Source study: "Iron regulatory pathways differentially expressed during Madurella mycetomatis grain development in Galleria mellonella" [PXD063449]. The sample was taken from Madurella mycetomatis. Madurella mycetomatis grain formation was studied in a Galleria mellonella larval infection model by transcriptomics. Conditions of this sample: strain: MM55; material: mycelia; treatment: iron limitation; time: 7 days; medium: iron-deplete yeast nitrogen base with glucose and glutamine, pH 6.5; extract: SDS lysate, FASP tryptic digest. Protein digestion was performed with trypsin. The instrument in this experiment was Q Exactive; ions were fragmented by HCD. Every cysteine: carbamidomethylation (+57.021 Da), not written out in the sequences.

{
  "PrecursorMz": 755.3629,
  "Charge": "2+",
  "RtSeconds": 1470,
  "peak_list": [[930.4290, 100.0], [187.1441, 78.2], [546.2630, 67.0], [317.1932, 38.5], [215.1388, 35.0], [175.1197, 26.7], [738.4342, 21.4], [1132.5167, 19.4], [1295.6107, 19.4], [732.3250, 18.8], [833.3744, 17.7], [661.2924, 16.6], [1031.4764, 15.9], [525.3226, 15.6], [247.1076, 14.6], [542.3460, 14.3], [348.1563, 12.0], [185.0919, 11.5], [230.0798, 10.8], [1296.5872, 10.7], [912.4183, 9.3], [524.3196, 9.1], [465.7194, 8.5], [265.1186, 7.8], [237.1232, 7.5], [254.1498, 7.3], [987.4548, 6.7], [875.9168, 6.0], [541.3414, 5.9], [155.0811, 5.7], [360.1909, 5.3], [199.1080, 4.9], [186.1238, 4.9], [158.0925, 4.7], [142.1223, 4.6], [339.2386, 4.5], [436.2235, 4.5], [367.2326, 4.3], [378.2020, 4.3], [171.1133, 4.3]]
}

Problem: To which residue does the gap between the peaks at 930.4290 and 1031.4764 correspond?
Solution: Taking the difference yields 101.0474, in agreement with threonine (T), residue mass 101.0477.

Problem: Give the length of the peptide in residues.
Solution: Length: 15 residues.

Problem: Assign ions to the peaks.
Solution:
| m/z | ion |
|---|---|
| 158.0925 | y1-NH3 |
| 171.1133 | internal TP-CO |
| 175.1197 | y1 |
| 187.1441 | a2 |
| 199.1080 | internal TP |
| 215.1388 | b2 |
| 237.1232 | internal YT-CO |
| 247.1076 | internal YT-H2O |
| 265.1186 | internal YT |
| 317.1932 | y3 |
| 360.1909 | b3-H2O |
| 378.2020 | b3 |
| 465.7194 | y10^2 |
| 546.2630 | y6 |
| 661.2924 | y7 |
| 732.3250 | y8 |
| 833.3744 | y9 |
| 912.4183 | y10-H2O |
| 930.4290 | y10 |
| 1031.4764 | y11 |
| 1132.5167 | y12 |

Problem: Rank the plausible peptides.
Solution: {"TIYTTPTADGGDAAR": "99%"}

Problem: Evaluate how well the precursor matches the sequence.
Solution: Error in ppm: +0.4 (calculated m/z 755.3626).

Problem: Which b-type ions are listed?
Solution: b2 and b3.

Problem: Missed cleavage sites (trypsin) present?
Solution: It has none.

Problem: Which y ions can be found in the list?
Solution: y1, y3, y6, y7, y8, y9, y10, y11 and y12.